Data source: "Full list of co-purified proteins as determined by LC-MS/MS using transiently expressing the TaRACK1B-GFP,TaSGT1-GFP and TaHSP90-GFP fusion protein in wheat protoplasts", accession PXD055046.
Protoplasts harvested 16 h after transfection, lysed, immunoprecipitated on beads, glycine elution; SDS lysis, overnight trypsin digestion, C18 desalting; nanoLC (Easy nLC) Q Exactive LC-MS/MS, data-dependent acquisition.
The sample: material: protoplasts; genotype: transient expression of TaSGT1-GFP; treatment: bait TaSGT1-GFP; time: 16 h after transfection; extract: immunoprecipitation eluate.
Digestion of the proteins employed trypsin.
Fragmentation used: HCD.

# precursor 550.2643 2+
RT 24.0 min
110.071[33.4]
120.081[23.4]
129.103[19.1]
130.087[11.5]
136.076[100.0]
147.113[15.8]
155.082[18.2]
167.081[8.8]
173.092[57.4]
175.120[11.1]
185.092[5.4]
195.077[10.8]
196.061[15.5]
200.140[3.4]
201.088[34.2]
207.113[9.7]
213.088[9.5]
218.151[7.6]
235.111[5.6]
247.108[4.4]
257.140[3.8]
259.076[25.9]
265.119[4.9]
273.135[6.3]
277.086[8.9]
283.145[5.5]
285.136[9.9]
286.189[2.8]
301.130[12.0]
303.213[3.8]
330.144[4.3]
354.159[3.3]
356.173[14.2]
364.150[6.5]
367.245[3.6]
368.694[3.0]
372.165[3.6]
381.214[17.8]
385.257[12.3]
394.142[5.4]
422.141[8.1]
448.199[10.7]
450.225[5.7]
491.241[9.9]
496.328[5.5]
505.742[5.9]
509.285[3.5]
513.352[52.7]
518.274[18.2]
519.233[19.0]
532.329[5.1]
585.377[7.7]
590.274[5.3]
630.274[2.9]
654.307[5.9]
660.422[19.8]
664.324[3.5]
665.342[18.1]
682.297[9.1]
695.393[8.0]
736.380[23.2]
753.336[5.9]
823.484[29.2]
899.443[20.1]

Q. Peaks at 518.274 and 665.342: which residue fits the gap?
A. Here the gap is 147.068, a match for phenylalanine (F) with its residue mass of 147.068.

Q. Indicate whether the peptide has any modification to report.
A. None.

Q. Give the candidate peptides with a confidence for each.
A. AEYAFHYAK
Posterior probability: 0.99

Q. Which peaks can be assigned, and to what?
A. 147.113 [y1] | 218.151 [y2] | 381.214 [y3] | 518.274 [y4] | 665.342 [y5] | 736.380 [y6] | 368.694 [y6²⁺] | 899.443 [y7] | 450.225 [y7²⁺] | 201.088 [b2] | 364.150 [b3] | 129.103 [y1-H2O] | 130.087 [y1-NH3] | 200.140 [y2-H2O] | 505.742 [y8-H2O²⁺] | 173.092 [a2] | 257.140 [int FH-CO] | 273.135 [int HY-CO] | 285.136 [int FH] | 301.130 [int HY] | 356.173 [int AFH] | 372.165 [int HYA] | 448.199 [int FHY] | 519.233 [int YAFH] | 110.071 [immonium H] | 120.081 [immonium F] | 136.076 [immonium Y]

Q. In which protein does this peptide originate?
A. Isopropylmalate dehydrogenase-like domain-containing protein (CFC21_083418, A0A9R1I8K7), residues 214 to 222; number of other genes with the same peptide: 3.

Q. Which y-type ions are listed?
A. y1, y2, y3, y4, y5, y6 and y7.